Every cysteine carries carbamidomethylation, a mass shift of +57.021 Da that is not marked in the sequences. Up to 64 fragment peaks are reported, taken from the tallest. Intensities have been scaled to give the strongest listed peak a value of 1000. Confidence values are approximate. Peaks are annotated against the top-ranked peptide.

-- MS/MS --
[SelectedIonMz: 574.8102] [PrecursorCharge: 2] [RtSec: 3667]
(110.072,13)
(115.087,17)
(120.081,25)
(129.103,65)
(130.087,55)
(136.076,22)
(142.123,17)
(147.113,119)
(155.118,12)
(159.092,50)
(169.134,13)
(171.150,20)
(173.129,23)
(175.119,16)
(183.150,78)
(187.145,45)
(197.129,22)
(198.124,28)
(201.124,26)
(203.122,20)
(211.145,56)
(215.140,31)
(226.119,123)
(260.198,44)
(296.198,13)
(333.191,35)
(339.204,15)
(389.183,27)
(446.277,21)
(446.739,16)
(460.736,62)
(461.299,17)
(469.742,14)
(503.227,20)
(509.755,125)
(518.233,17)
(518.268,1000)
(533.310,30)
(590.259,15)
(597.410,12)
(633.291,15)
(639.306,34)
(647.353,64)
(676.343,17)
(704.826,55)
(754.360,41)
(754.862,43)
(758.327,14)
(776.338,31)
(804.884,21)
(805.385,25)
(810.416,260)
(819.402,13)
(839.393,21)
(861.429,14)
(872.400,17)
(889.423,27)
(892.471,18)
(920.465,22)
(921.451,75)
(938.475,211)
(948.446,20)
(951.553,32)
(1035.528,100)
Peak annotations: y1 = 147.11, y2 = 260.20, y3 = 446.28, y4 = 533.31, y5 = 647.35, y6 = 810.42, y7 = 938.48, y7++ = 469.74, y8 = 1035.53, y8++ = 518.27, b2 = 211.15, b3 = 339.20, b7 = 889.42, y1-H2O = 129.10, y1-NH3 = 130.09, y7-H2O = 920.47, y7-NH3 = 921.45, y7-H2O++ = 460.74, y8-NH3++ = 509.76, b7-NH3 = 872.40, a2 = 183.15, a7 = 861.43, PQ-CO internal = 198.12, PQ internal = 226.12, PQY internal = 389.18, PQYN internal = 503.23, PQYNS internal = 590.26, PQYNSW internal = 776.34, Imm-Y = 136.08, Imm-W = 159.09
Plausible peptides:
- LPQYNSWIK [99%]
Modified residues: none; Chemical formula: C55H81N13O14; Calculated monoisotopic mass: 1147.6026 Da; Bond coverage: 8 of 8

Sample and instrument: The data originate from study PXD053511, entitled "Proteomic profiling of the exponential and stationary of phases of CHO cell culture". The analysed material came from Cricetulus griseus. Recorded for this sample: strain: CHO-K1GS (non-antibody producing); material: cell pellet; medium: CD FortiCHO with 4 mM L-glutamine; treatment: cycloheximide before harvest; dose: 100 µg/ml for 5 min; time: 96 h (exponential phase). The peptides result from digestion with trypsin. The spectra come from Orbitrap Eclipse, and fragmentation was by HCD.